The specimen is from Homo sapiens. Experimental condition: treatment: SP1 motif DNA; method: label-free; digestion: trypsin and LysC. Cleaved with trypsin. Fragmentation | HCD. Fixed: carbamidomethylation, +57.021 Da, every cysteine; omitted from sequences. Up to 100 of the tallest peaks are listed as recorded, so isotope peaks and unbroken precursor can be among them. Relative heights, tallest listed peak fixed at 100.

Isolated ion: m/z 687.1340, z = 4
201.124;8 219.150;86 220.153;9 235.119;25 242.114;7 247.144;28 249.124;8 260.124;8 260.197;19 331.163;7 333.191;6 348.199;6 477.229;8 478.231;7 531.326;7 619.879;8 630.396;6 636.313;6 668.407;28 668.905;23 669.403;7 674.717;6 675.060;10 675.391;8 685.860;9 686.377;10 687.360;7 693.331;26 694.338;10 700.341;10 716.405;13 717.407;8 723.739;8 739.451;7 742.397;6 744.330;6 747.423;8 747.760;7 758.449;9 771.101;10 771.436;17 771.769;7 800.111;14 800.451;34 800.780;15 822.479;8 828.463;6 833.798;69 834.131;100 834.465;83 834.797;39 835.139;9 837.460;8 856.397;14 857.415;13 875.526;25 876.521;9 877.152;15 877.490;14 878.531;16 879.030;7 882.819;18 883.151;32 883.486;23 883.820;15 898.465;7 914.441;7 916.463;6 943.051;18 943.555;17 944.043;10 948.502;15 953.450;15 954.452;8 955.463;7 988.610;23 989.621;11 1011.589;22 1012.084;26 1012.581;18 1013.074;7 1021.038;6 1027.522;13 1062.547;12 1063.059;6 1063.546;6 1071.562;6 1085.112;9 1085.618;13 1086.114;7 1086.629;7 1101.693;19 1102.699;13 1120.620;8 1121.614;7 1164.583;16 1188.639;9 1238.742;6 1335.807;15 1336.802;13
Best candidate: VFTSAAFHELGLHPHLISTINTVLK, 99%
PTMs: none
Molecular formula: C128H201N33O34
Theoretical neutral mass: 2744.5014 Da
Intensity explained: 71%
Cleavages seen: 15 of 24
Observed mass: 2744.507 Da
Order taken from the database: L10-H13, S18-V23, L24-K25
Explained peaks: 201.124 is int IS | 219.150 is a2 | 220.153 is a2 13C | 235.119 is int HP | 242.114 is int TSA-H2O | 247.144 is b2 | 249.124 is int FT | 260.124 is int TSA | 260.197 is y2 | 331.163 is int TSAA | 348.199 is b3 | 619.879 is y11²⁺ | 668.407 is y12²⁺ | 668.905 is y12²⁺ 13C | 669.403 is y12²⁺ 13C2 | 674.717 is y18³⁺ | 723.739 is y19³⁺ | 747.423 is y20³⁺ | 747.760 is y20³⁺ 13C | 771.101 is y21³⁺ | 771.436 is y21³⁺ 13C | 771.769 is y21³⁺ 13C2 | 800.111 is y22³⁺ | 800.451 is y22³⁺ 13C | 800.780 is y22³⁺ 13C2 | 833.798 is y23³⁺ | 834.131 is y23³⁺ 13C | 834.465 is y23³⁺ 13C2 | 834.797 is y23³⁺ 13C3 | 875.526 is y8 | 878.531 is y16²⁺ | 879.030 is y16²⁺ 13C | 882.819 is y24³⁺ | 883.151 is y24³⁺ 13C | 883.486 is y24³⁺ 13C2 | 883.820 is y24³⁺ 13C3 | 943.051 is y17²⁺ | 943.555 is y17²⁺ 13C | 988.610 is y9 | 989.621 is y9 13C | 1011.589 is y18²⁺ | 1012.084 is y18²⁺ 13C | 1012.581 is y18²⁺ 13C2 | 1013.074 is y18²⁺ 13C3 | 1021.038 is b19-H2O²⁺ | 1085.112 is y19²⁺ | 1085.618 is y19²⁺ 13C | 1086.114 is y19²⁺ 13C2 | 1101.693 is y10 | 1102.699 is y10 13C | 1120.620 is y20²⁺ | 1238.742 is y11 | 1335.807 is y12 | 1336.802 is y12 13C